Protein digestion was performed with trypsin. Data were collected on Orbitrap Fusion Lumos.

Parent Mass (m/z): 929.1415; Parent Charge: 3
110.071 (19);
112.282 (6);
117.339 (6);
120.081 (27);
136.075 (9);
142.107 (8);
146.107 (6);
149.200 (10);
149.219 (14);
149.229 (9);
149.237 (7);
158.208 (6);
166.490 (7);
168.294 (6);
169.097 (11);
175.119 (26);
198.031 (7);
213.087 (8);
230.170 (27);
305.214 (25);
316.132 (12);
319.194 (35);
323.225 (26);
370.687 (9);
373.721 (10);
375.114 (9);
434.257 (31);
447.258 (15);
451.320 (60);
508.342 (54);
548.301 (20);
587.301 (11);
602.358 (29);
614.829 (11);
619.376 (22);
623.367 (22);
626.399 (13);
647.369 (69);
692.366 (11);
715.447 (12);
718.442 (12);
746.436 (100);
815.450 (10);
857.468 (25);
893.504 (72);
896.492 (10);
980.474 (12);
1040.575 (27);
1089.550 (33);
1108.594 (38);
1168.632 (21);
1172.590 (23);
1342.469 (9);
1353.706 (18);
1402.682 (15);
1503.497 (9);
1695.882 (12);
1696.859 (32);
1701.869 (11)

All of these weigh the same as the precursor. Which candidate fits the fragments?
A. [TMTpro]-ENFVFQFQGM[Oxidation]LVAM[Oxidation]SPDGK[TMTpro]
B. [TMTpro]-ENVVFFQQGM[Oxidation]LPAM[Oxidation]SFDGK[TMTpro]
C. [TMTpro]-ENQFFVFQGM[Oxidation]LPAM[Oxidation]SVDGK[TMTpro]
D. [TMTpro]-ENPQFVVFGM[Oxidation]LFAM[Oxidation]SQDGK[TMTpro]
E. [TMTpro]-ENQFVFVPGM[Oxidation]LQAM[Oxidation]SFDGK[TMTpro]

Answer: B
b and y ions matched: 5 for A, 13 for B, 5 for C, 5 for D and 7 for E.

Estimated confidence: 99%
Labelled peaks: 120.081 (imm(F)), 169.097 (PA internal), 305.214 (whole tag), 316.132 (PAM[Oxidation] internal), 434.257 (b(1)), 451.320 (y(1)), 508.342 (y(2)), 548.301 (b(2)), 619.376 (a(3)), 623.367 (y(3)), 647.369 (b(3)), 718.442 (a(4)), 746.436 (b(4)), 857.468 (y(5)), 893.504 (b(5)), 1040.575 (b(6)), 1108.594 (y(8)-64), 1168.632 (b(7)), 1172.590 (y(8)), 1353.706 (b(9))